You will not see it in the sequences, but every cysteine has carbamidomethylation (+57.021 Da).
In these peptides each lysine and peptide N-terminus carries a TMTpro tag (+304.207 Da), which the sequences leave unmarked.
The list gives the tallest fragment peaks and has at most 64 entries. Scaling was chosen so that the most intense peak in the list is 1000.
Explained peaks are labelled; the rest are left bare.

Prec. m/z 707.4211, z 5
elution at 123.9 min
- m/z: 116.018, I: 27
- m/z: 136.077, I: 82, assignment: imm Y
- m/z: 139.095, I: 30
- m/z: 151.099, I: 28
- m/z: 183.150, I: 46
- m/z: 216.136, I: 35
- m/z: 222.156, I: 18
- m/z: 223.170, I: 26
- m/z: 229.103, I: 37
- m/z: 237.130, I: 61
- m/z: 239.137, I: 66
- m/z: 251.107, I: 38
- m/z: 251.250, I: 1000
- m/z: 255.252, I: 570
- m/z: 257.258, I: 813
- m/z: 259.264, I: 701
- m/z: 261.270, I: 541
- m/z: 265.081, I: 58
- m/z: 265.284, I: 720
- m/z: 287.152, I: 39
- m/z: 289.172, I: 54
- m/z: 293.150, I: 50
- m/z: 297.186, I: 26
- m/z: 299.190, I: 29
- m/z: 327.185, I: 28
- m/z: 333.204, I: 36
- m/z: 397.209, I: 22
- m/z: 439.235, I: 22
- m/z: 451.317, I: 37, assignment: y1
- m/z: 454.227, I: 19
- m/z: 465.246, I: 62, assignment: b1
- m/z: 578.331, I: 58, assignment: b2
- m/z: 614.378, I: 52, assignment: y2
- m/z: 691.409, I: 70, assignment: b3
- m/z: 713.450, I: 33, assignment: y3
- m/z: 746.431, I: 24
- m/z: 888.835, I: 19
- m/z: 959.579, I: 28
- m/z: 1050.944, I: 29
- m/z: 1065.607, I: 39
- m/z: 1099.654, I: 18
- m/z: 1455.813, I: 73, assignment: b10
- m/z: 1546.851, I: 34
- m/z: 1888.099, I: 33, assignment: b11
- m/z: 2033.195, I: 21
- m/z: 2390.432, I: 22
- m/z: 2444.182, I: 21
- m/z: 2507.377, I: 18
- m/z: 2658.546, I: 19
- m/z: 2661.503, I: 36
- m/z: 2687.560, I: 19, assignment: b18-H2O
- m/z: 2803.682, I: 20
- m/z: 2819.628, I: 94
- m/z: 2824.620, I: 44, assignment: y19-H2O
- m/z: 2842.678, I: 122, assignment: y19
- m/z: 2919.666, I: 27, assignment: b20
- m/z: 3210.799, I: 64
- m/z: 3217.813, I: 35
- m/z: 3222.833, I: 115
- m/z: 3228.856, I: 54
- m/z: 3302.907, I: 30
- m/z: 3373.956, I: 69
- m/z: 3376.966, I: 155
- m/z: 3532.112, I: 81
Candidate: CILPPTRPTDKPLRLPLQDVYK - strong
Mods: only the fixed ones | Calculated monoisotopic mass: 3532.0785 Da | Error: -2.7 ppm | Share of listed intensity explained: 10% | Backbone bonds with an ion: 8 of 21 | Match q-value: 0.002 | Precursor neutral mass: 3532.069 Da | Peptide ends: one end was not made by the enzyme

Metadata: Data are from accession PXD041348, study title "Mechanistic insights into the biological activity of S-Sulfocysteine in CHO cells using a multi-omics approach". organism=Cricetulus griseus. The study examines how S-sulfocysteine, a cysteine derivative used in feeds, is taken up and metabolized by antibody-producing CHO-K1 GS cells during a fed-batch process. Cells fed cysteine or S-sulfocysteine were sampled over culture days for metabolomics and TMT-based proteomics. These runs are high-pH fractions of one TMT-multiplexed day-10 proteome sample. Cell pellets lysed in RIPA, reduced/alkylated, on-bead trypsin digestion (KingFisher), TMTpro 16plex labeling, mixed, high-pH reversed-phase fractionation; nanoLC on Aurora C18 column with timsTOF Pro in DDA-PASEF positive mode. Experimental condition: run type: fraction series; strain: CHO-K1 GS; material: cells; extract: tryptic peptides, high pH reversed-phase fraction; fraction: fraction 4. Proteins were cut into peptides with trypsin. The mass spectrometer was timsTOF Pro.